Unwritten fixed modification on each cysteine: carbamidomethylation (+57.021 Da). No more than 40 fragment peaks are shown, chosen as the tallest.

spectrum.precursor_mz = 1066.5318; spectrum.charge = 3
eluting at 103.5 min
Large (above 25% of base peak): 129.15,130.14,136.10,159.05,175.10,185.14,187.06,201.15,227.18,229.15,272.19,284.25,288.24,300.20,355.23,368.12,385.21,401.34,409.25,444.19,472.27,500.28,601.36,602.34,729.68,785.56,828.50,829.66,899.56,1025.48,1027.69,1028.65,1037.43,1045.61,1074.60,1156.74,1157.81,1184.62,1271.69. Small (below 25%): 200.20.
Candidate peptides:
- AETPEQQQLSLLDDSDGVDEQAVQTVILR: probable
Elemental formula: C134H221N37O53 | Precursor error: +0.0 ppm | Share of listed intensity explained: 46% | Cleavages seen: 12 of 28 | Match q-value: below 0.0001 | Protein match: DNA polymerase I (polA, I7G3P9) | Residues: 453-481 | Neutral mass: 3196.574 Da | Stretches of unproven order: A1-E2, T3-P4, E5-L9, S10-V18, A22-V23, T25-V26
Fragment annotation:
y1 175.10
b4(2+) 200.20
b2 201.15
y2 288.24
y3 401.34
a5 or y4 500.28
y5 601.36
y6 729.68
y7 or b15(2+) 828.50
y8 899.56
b9 1025.48
y9 1027.69
y10 1156.74
y10 isotope 1157.81
y11 1271.69

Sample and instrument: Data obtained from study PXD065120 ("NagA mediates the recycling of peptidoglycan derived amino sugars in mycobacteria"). The analysed material came from Mycolicibacterium smegmatis. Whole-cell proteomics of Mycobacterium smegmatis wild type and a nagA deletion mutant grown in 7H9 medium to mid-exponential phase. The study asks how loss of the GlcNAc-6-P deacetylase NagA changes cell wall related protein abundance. Sample conditions: material: whole cells; medium: Middlebrook 7H9; time: mid-exponential phase (OD600 0.8); genotype: nagA deletion mutant. Proteolytic enzyme: trypsin. Measurements were performed with Orbitrap Fusion as the instrument. The fragment scans are low resolution (about ±0.5 m/z).